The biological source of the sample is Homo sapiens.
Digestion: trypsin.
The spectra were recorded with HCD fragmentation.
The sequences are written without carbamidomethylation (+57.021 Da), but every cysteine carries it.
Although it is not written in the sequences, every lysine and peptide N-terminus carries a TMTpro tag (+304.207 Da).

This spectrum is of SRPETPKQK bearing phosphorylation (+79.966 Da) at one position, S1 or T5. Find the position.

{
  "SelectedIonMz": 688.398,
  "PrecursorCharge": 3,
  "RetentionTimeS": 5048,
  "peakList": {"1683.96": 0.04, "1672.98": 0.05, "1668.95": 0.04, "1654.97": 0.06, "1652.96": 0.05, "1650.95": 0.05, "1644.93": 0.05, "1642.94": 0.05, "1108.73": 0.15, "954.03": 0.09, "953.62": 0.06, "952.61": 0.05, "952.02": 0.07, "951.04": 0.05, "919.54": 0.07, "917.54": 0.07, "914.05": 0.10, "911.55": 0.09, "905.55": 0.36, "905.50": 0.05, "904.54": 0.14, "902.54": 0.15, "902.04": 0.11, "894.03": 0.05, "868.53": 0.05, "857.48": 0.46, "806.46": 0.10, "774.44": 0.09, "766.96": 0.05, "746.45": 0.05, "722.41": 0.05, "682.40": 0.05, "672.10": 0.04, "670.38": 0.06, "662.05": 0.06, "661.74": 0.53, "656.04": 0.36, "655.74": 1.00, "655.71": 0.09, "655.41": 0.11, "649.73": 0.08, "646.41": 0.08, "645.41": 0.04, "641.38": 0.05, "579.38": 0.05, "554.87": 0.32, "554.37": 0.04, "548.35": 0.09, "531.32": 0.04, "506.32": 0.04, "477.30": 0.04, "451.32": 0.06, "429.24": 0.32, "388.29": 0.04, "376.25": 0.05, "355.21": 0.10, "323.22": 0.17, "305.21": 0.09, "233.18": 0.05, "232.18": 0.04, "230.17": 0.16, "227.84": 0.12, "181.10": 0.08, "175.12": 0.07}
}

Site: T5. Peptide: SRPET[Phospho]PKQK. The observation of b2 at 548.35 and b4 at 774.44 is consistent with T5 and inconsistent with S1.

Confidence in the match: confident
Annotation:
  305.21 whole tag
  429.24 b5-H3PO4++
  451.32 y1
  531.32 b2-NH3
  548.35 b2
  554.87 y4++
  579.38 y2
  655.74 precursor-H3PO4+++
  682.40 precursor-H2O+++
  746.45 a4
  774.44 b4
  857.48 b5-H3PO4
  1108.73 y4